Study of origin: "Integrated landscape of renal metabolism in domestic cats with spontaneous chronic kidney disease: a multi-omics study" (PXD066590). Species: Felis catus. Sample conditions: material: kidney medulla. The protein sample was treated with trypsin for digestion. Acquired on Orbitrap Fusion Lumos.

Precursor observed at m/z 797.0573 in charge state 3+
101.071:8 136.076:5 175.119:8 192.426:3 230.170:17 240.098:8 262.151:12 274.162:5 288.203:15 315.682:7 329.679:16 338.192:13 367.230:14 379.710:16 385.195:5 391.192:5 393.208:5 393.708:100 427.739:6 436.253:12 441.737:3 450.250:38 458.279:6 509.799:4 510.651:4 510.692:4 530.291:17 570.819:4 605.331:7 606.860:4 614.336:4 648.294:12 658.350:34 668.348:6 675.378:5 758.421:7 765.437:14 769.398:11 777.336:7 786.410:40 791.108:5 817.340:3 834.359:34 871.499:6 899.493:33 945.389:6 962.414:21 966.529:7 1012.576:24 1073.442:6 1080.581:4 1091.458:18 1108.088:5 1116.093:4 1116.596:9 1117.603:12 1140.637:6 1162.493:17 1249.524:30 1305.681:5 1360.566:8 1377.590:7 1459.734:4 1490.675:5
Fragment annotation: 175.12 (y1), 262.15 (y2), 391.19 (y3), 648.29 (y5), 777.34 (y6), 834.36 (y7), 962.41 (y8), 1091.46 (y9), 1162.49 (y10), 1249.52 (y11), 1377.59 (y12), 1490.68 (y13), 367.23 (b1), 530.29 (b2), 658.35 (b3), 329.68 (b3 2+), 786.41 (b4), 393.71 (b4 2+), 899.49 (b5), 450.25 (b5 2+), 1012.58 (b6), 1140.64 (b7), 570.82 (b7 2+), 614.34 (b8 2+), 817.34 (y7-NH3), 945.39 (y8-NH3), 1073.44 (y9-H2O), 1360.57 (y12-NH3), 385.20 (b4-NH3 2+), 441.74 (b5-NH3 2+), 605.33 (b8-H2O 2+), 871.50 (a5), 101.07 (imm. Q), 136.08 (imm. Y), 230.17 (whole tag)
Sequence: [TMT6plex]-HYQQLLQSAEQGEQEESR
Posterior probability: 0.99
Chemical formula: C97[13C]4H158N29[15N]O37
Calculated monoisotopic mass: 2388.1509 Da
Error: -0.3 ppm
Protein: Plectin (PYGM, A0ABI7VTX6)
Protein positions: 1350-1367
Species: Felis catus
Order not shown by the fragments: Q14-E15